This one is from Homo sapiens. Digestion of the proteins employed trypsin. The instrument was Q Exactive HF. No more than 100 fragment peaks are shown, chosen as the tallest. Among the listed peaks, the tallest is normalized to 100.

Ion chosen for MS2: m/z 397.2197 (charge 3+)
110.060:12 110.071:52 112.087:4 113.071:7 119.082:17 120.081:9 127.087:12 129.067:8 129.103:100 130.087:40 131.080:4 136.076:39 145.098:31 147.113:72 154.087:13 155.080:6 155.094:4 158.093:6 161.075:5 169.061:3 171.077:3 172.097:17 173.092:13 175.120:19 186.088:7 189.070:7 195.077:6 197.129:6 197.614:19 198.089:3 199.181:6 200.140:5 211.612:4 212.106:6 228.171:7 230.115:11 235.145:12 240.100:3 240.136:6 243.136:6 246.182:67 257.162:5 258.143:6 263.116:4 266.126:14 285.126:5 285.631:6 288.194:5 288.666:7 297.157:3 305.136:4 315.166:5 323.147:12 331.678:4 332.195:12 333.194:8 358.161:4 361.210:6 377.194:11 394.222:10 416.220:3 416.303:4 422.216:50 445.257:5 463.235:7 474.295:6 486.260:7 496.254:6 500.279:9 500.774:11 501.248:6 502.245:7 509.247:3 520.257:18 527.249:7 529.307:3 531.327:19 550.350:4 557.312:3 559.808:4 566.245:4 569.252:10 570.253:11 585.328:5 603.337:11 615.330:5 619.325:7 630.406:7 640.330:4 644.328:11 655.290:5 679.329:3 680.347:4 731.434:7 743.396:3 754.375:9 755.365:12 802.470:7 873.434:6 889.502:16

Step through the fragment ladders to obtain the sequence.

The 3+ precursor at m/z 397.2197 corresponds to a neutral mass of 1188.637 Da.

The y ladder begins at 19.018 (water plus a proton) and is read from the C-terminus:
y1 147.113: +128.095 = K
y2 246.182: +99.069 = V
y3 361.210: +115.028 = D
y4 474.295: +113.085 = L/I
y5 603.337: +129.042 = E
y6 731.434: +128.097 = K
y7 802.470: +71.036 = A
y8 889.502: +87.032 = S
How far from the last y ion to MH+? 300.14 = residues left unassigned

Reading, N- to C-terminus: <300.14>SAKELDVK (unresolved stretches are given as masses). L = Leu or Ile.

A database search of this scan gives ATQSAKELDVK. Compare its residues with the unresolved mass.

300.14 Da is ATQ, whose residues add up to 300.143.
Total: 1188.635 Da calculated, 1188.637 Da from the precursor.

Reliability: 99%
Annotated peaks:
* 147.113 = y1
* 246.182 = y2
* 361.210 = y3
* 474.295 = y4
* 603.337 = y5
* 731.434 = y6
* 802.470 = y7
* 889.502 = y8
* 445.257 = y8++
* 559.808 = y10++
* 173.092 = b2
* 129.103 = y1-H2O
* 130.087 = y1-NH3
* 228.171 = y2-H2O
* 585.328 = y5-H2O
* 500.279 = y9-H2O++
* 500.774 = y9-NH3++
* 155.080 = b2-H2O
* 145.098 = a2
* 358.161 = ELD internal
* 486.260 = KELD internal